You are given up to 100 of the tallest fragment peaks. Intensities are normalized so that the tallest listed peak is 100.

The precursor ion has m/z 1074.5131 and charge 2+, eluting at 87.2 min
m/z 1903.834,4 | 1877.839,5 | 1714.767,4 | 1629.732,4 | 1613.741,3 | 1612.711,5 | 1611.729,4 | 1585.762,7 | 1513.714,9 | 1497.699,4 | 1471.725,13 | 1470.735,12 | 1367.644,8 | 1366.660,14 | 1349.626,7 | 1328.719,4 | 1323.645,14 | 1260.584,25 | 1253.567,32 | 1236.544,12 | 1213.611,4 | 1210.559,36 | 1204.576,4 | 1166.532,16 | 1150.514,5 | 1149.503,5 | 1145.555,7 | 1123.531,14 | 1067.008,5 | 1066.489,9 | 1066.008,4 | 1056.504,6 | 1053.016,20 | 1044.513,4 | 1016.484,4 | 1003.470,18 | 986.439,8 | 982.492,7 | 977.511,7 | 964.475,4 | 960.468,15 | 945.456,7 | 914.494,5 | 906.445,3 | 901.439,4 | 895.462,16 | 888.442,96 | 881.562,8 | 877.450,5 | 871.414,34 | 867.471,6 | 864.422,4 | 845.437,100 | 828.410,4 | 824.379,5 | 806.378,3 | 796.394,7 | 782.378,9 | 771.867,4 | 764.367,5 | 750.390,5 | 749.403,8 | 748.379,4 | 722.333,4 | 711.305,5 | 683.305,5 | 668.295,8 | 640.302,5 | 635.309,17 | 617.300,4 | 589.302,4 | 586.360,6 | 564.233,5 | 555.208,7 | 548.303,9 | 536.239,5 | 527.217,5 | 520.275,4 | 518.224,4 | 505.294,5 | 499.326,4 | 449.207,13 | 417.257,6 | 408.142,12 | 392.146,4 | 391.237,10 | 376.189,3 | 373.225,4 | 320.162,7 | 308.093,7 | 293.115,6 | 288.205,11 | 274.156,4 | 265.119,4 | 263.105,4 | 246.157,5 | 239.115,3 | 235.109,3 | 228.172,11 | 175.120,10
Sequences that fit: {"VKYEDFLSYDPNEMK[+43.0058]AR": 0.90}
PTMs: carbamylation on K15 | Chemical formula: C95H142N24O31S | Bonds covered: 13 of 16 | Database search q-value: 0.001 | Precursor neutral mass: 2147.012 Da | Order taken from the database: V1-K2, P11-E13
Fragment annotation: 175.120 -> y1 | 228.172 -> b2 | 235.109 -> int(DF-CO) | 246.157 -> y2 | 263.105 -> int(DF) | 265.119 -> int(YE-CO) | 293.115 -> int(YE) | 373.225 -> b3-H2O | 376.189 -> int(DFL) | 391.237 -> b3 | 392.146 -> int(EDF) | 408.142 -> int(YED) | 417.257 -> y3 | 520.275 -> b4 | 536.239 -> int(KYED) | 548.303 -> y4 | 555.208 -> int(YEDF) | 617.300 -> b5-H2O | 635.309 -> b5 | 764.367 -> b6-H2O | 782.378 -> b6 | 867.471 -> a7 | 871.414 -> y7-NH3 | 877.450 -> b7-H2O | 888.442 -> y7 | 895.462 -> b7 | 964.475 -> b8-H2O | 982.492 -> b8 | 986.439 -> y8-NH3 | 1003.470 -> y8 | 1066.008 -> precursor-NH3++ | 1145.555 -> b9 | 1149.503 -> y9-NH3 | 1150.514 -> y9-NH3 13C | 1166.532 -> y9 | 1236.544 -> y10-NH3 | 1253.567 -> y10 | 1260.584 -> b10 | 1349.626 -> y11-NH3 | 1366.660 -> y11 | 1513.714 -> y12 | 1611.729 -> y13-NH3 | 1903.834 -> y15-NH3

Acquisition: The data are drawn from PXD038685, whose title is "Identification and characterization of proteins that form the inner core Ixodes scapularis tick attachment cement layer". Species listed for the study: Ixodes scapularis and Oryctolagus cuniculus. Sample conditions: extract: urea protein extract, trypsin digest. The proteins had been digested by trypsin. The spectra were recorded on Q Exactive HF.